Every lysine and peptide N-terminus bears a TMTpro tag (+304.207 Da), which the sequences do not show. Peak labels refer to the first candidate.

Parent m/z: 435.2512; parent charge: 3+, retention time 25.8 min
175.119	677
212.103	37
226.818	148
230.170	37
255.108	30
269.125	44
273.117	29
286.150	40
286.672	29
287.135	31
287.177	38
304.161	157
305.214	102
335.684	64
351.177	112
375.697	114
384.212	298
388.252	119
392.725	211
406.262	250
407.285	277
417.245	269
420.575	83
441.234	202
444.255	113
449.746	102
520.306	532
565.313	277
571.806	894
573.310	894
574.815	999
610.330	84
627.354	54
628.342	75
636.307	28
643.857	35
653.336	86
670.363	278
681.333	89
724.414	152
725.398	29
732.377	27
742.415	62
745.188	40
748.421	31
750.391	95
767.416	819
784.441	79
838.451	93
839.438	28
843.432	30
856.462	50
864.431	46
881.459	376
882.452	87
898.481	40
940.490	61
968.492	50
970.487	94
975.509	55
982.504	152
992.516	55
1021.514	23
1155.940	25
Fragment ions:
y6-NH3: 767.416
y1: 175.119
b2: 520.306
y7-NH3: 881.459
y6-NH3²⁺: 384.212
y5-NH3: 670.363
b7²⁺: 565.313
y3: 417.245
b1: 406.262
y6²⁺: 392.725
y7-NH3²⁺: 441.234
y2: 304.161
b5²⁺: 444.255
y7²⁺: 449.746
intact tag: 305.214
PNRIE internal: 610.330
y6: 784.441
y5-NH3²⁺: 335.684
y2-H2O: 286.150
y7: 898.481
y4²⁺: 287.177
NP internal: 212.103
y2-NH3: 287.135
Ranked matches:
#1 TNPNRIER | firm, 99%
Chemical formula: C48[13C]7H95N17[15N]2O17
Error: -0.9 ppm
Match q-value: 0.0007
Species: Bdellovibrio bacteriovorus
Stretches of unproven order: P3-N4

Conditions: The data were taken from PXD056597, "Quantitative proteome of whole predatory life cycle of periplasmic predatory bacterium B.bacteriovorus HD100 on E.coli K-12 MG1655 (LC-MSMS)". The sample was prepared from Bdellovibrio bacteriovorus HD100. The sample: strain: HD100 and K-12 MG1655; material: cell pellet; genotype: wild type; medium: Ca/HEPES buffer. Proteolytic enzyme: trypsin. Instrument for these spectra: Orbitrap Fusion Lumos.